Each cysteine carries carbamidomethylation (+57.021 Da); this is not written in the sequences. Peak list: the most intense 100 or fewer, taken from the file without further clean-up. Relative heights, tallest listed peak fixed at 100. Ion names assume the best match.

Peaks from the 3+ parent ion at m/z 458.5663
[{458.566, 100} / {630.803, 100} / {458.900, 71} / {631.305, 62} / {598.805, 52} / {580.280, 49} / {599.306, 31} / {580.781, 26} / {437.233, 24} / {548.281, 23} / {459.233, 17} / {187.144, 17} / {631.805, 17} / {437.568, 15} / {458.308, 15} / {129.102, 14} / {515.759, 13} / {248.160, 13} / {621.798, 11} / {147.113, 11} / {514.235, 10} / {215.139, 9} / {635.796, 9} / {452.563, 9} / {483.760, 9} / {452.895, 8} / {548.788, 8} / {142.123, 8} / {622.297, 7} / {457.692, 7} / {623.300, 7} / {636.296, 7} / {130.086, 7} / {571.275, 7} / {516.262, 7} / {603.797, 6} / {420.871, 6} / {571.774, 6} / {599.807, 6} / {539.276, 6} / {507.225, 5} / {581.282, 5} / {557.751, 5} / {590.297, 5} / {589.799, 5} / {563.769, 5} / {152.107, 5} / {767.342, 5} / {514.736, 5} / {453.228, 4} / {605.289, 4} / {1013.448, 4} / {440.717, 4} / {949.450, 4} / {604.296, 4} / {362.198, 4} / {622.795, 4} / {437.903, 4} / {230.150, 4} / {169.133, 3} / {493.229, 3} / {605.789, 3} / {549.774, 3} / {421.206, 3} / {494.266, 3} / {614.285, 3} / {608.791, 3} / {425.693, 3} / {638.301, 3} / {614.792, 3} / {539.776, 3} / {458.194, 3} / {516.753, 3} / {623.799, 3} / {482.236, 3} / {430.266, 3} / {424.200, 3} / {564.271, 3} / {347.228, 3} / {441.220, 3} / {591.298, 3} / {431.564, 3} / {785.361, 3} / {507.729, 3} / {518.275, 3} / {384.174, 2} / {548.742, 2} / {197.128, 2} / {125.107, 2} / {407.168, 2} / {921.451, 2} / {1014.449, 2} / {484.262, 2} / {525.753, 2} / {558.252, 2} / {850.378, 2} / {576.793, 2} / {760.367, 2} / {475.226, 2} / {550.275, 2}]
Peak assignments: 147.113 [y1 +K]; 248.160 [y2 +T]; 347.228 [y3 +V]; 494.266 [y4 +M(+15.99)]; 760.367 [y6 +HE]; 515.759 [y8(2+) +NR]; 580.280 [y9(2+) +E]; 630.803 [y10(2+) +T]; 420.871 [y10(3+)]; 215.139 [b2 +LT]; 440.717 [b7(2+)]; 514.235 [b8(2+) +M(+15.99)]; 563.769 [b9(2+) +V]; 129.102 [y1-18]; 130.086 [y1-17]; 230.150 [y2-18]; 430.266 [y4-64]; 483.760 [y8-64(2+)]; 548.281 [y9-64(2+)]; 571.275 [y9-18(2+)]; 598.805 [y10-64(2+)]; 621.798 [y10-18(2+)]; 197.128 [b2-18]; 187.144 [a2]; 437.233 [precursor-64(3+)]; 452.563 [precursor-18(3+)]; 458.566 [precursor(3+)]; 421.206 [y10(3+)+i]; 437.568 [precursor-64(3+)+i]; 437.903 [precursor-64(3+)+2i]; 441.220 [b7(2+)+i]; 452.895 [precursor-18(3+)+i]; 453.228 [precursor-18(3+)+2i]; 458.900 [precursor(3+)+i]; 459.233 [precursor(3+)+2i]; 484.262 [y8-64(2+)+i]; 514.736 [b8(2+)+i]; 516.262 [y8(2+)+i]; 564.271 [b9(2+)+i]; 571.774 [y9-18(2+)+i]; 580.781 [y9(2+)+i]; 581.282 [y9(2+)+2i]; 599.306 [y10-64(2+)+i]; 599.807 [y10-64(2+)+2i]; 622.297 [y10-18(2+)+i]; 622.795 [y10-18(2+)+2i]; 631.305 [y10(2+)+i]; 631.805 [y10(2+)+2i]
Potential peptides:
#1 LTENRHEM(+15.99)VTK (prob. 0.99)
PTMs: oxidation on M8
Calculated mass: 1372.6769 Da
Explained intensity: 80%
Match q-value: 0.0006
Protein match: Condensin complex subunit capg-1 (capg-1, G5EFJ4)
Position in protein: 910-920
Protein's organism: Caenorhabditis elegans
Measured neutral mass: 1372.677 Da

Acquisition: The sample originates from Caenorhabditis elegans. Experimental condition: treatment: BS3 cross-linking; dose: 0.5 mM BS3; extract: in-gel trypsin digest of cross-linked bands. Digest: trypsin. Data acquired on Orbitrap Ascend.